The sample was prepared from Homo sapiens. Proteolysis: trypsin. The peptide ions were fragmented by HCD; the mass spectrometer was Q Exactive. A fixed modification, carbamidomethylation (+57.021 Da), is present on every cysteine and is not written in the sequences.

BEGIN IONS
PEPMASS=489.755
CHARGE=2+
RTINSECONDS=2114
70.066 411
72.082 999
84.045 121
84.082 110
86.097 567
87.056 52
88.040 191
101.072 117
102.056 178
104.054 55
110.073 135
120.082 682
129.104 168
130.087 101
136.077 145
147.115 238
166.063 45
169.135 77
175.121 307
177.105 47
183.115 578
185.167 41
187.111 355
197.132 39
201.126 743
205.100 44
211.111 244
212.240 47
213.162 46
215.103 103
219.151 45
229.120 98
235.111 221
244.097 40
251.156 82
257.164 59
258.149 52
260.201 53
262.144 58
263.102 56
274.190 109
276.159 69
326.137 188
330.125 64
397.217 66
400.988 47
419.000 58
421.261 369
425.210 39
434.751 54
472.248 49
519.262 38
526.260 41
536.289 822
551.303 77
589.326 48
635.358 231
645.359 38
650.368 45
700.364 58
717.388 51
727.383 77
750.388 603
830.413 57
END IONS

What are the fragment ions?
{"imm(V)": 72.082, "imm(E-H2O)": 84.045, "imm(D)": 88.040, "a1": 102.056, "imm(F)": 120.082, "y1": 175.121, "int(VD-CO)": 187.111, "a2": 201.126, "b2-H2O": 211.111, "int(VD)": 215.103, "b2": 229.120, "y2-NH3": 257.164, "y2": 274.190, "b3-H2O": 326.137, "y3": 421.261, "b4-H2O": 425.210, "y4-NH3": 519.262, "y4": 536.289, "y5": 635.358, "y6": 750.388}

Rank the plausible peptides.
EVDVDFVR [very high]

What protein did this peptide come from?
AP-1 complex subunit beta-1 (AP1B1, Q10567), residues 364 to 371; it is shared, with other genes numbering 1.